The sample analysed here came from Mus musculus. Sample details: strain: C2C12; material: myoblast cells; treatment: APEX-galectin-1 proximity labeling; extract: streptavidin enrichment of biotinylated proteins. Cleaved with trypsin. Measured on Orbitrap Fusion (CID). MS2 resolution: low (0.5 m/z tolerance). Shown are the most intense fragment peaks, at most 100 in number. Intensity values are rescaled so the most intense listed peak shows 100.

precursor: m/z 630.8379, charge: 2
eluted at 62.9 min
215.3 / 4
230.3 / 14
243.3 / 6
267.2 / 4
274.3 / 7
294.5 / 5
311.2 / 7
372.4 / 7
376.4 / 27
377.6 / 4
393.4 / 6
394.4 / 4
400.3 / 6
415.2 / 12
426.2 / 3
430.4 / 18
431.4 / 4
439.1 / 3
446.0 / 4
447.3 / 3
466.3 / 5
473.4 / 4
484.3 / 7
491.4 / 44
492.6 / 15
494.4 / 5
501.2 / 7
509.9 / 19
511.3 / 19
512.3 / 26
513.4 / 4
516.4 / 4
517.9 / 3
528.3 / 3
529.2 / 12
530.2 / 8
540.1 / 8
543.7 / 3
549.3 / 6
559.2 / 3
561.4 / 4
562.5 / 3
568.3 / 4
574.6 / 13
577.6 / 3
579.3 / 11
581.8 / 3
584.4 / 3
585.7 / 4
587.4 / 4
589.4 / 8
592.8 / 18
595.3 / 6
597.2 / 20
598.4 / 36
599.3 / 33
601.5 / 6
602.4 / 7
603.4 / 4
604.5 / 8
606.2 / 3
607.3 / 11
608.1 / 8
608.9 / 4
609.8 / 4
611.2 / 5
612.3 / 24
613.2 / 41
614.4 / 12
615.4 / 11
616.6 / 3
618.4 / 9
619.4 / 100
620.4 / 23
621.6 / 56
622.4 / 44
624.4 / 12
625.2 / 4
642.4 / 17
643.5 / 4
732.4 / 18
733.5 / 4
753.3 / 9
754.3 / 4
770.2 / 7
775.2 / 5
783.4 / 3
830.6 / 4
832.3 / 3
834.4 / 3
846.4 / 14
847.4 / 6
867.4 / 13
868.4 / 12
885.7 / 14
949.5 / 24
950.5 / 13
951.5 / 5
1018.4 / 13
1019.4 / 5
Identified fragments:
- 215.3: a2
- 243.3: b2
- 376.4: y1
- 415.2: b4
- 491.4: y2
- 492.6: y2 isotope
- 509.9: y7++
- 511.3: b5-H2O
- 512.3: b5-NH3
- 513.4: b5-NH3 isotope
- 529.2: b5
- 574.6: y8++
- 602.4: y3-NH3
- 619.4: y3
- 620.4: y3 isotope
- 621.6: prec-H2O++
- 624.4: b6-H2O
- 625.2: b6-H2O isotope
- 642.4: b6
- 643.5: b6 isotope
- 732.4: y4
- 733.5: y4 isotope
- 753.3: b7-NH3
- 754.3: b7-NH3 isotope
- 846.4: y5
- 847.4: y5 isotope
- 867.4: b8-H2O
- 1018.4: y7
- 1019.4: y7 isotope
First choice: LEGDNIQDK[+229.1629]
How sure: 0.99
PTMs: a TMT 6/10/11-plex tag on K9 | Formula: C50[13C]4H90N13[15N]O20 | Calculated monoisotopic mass: 1259.6560 Da | Bond coverage: 7 of 8 | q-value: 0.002 | Protein: Staphylococcal nuclease domain-containing protein 1 (Snd1, Q78PY7) | Protein positions: 378-386 | Neutral mass: 1259.661 Da | Stretches of unproven order: G3-D4